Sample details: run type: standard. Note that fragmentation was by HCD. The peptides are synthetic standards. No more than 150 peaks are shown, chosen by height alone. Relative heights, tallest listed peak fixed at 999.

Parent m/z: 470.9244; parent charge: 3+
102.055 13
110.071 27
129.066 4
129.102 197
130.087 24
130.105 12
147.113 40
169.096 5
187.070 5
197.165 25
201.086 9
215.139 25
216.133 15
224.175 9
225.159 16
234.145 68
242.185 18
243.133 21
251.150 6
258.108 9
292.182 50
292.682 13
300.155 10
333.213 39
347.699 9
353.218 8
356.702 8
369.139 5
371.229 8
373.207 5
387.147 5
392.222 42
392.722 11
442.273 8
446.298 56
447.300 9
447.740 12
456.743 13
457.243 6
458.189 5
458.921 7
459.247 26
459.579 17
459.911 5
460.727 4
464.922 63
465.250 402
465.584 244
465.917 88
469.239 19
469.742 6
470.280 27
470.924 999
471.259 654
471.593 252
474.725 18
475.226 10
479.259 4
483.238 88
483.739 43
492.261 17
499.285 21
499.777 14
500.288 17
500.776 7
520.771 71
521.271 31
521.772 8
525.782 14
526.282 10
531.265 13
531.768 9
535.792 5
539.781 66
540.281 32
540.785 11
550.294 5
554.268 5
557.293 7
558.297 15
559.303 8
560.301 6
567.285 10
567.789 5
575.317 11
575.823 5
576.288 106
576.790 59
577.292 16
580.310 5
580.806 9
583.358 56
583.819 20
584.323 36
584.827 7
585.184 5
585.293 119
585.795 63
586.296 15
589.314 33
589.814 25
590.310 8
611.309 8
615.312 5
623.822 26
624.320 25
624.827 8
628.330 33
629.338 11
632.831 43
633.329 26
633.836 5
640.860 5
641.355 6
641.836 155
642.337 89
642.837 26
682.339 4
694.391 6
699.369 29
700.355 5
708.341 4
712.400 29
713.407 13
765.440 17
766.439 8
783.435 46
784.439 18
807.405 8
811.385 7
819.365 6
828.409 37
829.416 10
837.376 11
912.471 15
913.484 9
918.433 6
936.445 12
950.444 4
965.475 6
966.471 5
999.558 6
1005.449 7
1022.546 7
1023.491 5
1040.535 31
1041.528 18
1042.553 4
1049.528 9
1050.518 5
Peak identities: 147.11 -> y1 +K, 234.15 -> y2 +S, 333.21 -> y3 +V, 446.30 -> y4 +L, 583.36 -> y5 +H, 292.18 -> y5++, 712.40 -> y6 +E, 356.70 -> y6++, 783.44 -> y7 +A, 392.22 -> y7++, 912.47 -> y8 +E, 456.74 -> y8++, 492.26 -> y9++ +A, 1040.54 -> y10 +G, 520.77 -> y10++, 585.29 -> y11++ +E, 641.84 -> y12++ +L, 242.19 -> b2 +KL, 371.23 -> b3 +E, 499.29 -> b5 +GA, 628.33 -> b6 +E, 699.37 -> b7 +A, 828.41 -> b8 +E, 965.48 -> b9 +H, 483.24 -> b9++, 539.78 -> b10++ +L, 589.31 -> b11++ +V, 632.83 -> b12++ +S, 129.10 -> y1-H2O, 130.09 -> y1-NH3, 216.13 -> y2-H2O, 215.14 -> y4-NH3++, 694.39 -> y6-H2O, 347.70 -> y6-H2O++, 447.74 -> y8-H2O++, 576.29 -> y11-H2O++, 224.18 -> b2-H2O, 225.16 -> b2-NH3, 353.22 -> b3-H2O, 611.31 -> b6-NH3, 682.34 -> b7-NH3, 811.39 -> b8-NH3, 474.73 -> b9-NH3++, 531.27 -> b10-NH3++, 580.31 -> b11-H2O++, 580.81 -> b11-NH3++, 623.82 -> b12-H2O++, 464.92 -> parent-H2O+++, 465.25 -> parent-NH3+++, 470.92 -> parent+++, 129.07 -> internal GA, 187.07 -> internal EG, 201.09 -> internal AE, 243.13 -> internal LE, 251.15 -> internal HL, 258.11 -> internal EGA, 300.16 -> internal LEG, 479.26 -> internal EHLV, 102.06 -> Imm-E, 110.07 -> Imm-H, 130.11 -> y1-H2O isotope, 292.68 -> y5++ isotope, 392.72 -> y7++ isotope, 447.30 -> y4 isotope, 457.24 -> y8++ isotope, 465.58 -> parent-NH3+++ isotope, 465.92 -> parent-NH3+++ 2nd isotope, 471.26 -> parent+++ isotope, 471.59 -> parent+++ 2nd isotope, 475.23 -> b9-NH3++ isotope, 483.74 -> b9++ isotope, 521.27 -> y10++ isotope, 521.77 -> y10++ 2nd isotope, 531.77 -> b10-NH3++ isotope, 540.28 -> b10++ isotope, 540.79 -> b10++ 2nd isotope, 576.79 -> y11-H2O++ isotope, 577.29 -> y11-H2O++ 2nd isotope, 585.80 -> y11++ isotope, 586.30 -> y11++ 2nd isotope, 589.81 -> b11++ isotope, 590.31 -> b11++ 2nd isotope, 624.32 -> b12-H2O++ isotope, 624.83 -> b12-H2O++ 2nd isotope, 629.34 -> b6 isotope, 633.33 -> b12++ isotope, 633.84 -> b12++ 2nd isotope, 642.34 -> y12++ isotope, 642.84 -> y12++ 2nd isotope, 713.41 -> y6 isotope, 784.44 -> y7 isotope, 829.42 -> b8 isotope, 966.47 -> b9 isotope
Suggested sequence: KLEGAEAEHLVSK 0.99
PTMs: none
Calculated mass: 1409.7514 Da
Error: -0.1 ppm